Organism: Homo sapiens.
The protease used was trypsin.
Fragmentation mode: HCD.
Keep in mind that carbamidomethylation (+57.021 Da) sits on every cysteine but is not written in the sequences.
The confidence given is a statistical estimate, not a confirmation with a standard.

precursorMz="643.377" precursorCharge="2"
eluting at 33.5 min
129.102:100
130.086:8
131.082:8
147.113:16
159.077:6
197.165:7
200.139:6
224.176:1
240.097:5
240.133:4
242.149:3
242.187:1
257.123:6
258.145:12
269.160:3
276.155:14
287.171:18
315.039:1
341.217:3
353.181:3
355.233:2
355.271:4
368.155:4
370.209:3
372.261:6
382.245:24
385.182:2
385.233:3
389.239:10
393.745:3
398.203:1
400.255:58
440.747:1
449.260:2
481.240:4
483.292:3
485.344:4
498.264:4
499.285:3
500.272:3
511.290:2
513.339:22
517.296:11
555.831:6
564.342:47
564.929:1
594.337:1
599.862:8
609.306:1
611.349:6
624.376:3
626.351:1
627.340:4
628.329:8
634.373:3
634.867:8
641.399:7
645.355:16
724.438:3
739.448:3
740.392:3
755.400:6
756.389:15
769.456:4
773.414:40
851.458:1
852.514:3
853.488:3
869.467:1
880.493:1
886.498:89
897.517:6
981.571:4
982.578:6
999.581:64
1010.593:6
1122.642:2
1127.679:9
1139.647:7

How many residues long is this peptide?
It has 11 residues.

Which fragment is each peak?
147.113: y1 | 276.155: y2 | 389.239: y3 | 517.296: y4 | 645.355: y5 | 773.414: y6 | 886.498: y7 | 999.581: y8 | 1127.679: y9 | 564.342: y9^2 | 599.862: y10^2 | 159.077: b2 | 287.171: b3 | 400.255: b4 | 513.339: b5 | 641.399: b6 | 769.456: b7 | 385.233: b7^2 | 897.517: b8 | 449.260: b8^2 | 1010.593: b9 | 1139.647: b10 | 129.102: y1-H2O | 130.086: y1-NH3 | 258.145: y2-H2O | 499.285: y4-H2O | 500.272: y4-NH3 | 627.340: y5-H2O | 628.329: y5-NH3 | 755.400: y6-H2O | 756.389: y6-NH3 | 869.467: y7-NH3 | 981.571: y8-H2O | 555.831: y9-NH3^2 | 269.160: b3-H2O | 382.245: b4-H2O | 624.376: b6-NH3 | 880.493: b8-NH3 | 440.747: b8-NH3^2 | 131.082: a2 | 372.261: a4 | 485.344: a5 | 634.373: parent-H2O^2 | 634.867: parent-NH3^2 | 200.139: int. AK | 242.149: int. IQ | 242.187: int. KL | 257.123: int. QQ | 355.233: int. LIQ | 355.271: int. KLI | 370.209: int. IQQ | 385.182: int. QQQ | 483.292: int. LIQQ | 498.264: int. IQQQ

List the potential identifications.
SAKLIQQQLEK, probability 99%